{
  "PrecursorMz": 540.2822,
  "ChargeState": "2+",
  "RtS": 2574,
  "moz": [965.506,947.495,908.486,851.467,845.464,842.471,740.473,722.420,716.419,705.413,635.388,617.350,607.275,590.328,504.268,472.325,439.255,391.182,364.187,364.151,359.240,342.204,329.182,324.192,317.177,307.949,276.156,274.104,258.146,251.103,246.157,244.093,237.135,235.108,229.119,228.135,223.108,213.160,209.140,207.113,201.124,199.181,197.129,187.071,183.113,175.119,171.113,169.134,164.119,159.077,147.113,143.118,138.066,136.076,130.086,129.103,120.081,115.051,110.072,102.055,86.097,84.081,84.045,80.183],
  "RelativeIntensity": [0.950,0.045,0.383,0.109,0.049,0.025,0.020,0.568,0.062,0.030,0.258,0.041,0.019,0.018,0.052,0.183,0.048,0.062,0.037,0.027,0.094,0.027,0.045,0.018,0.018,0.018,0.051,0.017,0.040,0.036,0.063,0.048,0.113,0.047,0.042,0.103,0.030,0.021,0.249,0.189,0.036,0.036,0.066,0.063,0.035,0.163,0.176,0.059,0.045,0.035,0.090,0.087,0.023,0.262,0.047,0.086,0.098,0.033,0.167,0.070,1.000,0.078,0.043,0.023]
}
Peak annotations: y1 (147.113) | y2 (276.156) | y3 (391.182) | y4 (504.268) | y5 (617.350) | y6 (716.419) | y7 (845.464) | b2 (235.108) | b3 (364.151) | y1-H2O (129.103) | y1-NH3 (130.086) | y2-H2O (258.146) | a2 (207.113) | int. EVL-H2O (324.192) | int. EVL (342.204) | imm. E-H2O (84.045) | imm. K-NH3 (84.081) | imm. L/I (86.097) | imm. E (102.055) | imm. Y (136.076)
Proposed peptide: AYEVLIDEK, probable
Modified residues: none
Error: -4.4 ppm
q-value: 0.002
Protein match: Chaperone protein DnaJ (dnaJ, A0A0B7GUY6)
Observed mass: 1078.550 Da
Order not fixed by the main ion series: A1-Y2
Looks chimeric with: LGGESYLIAR/2 at m/z 539.80, with b2 (171.113) | y1 (175.119) | b3 (228.135) | y2 (246.157) | y3 (359.240) | y4 (472.325) | b6 (607.275) | y5 (635.388) | y6 (722.420) | y7 (851.467) | y8 (908.486) | y9 (965.506)

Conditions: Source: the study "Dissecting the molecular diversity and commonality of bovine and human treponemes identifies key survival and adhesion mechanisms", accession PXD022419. The enzyme used for digestion was trypsin. MS instrument: Q Exactive.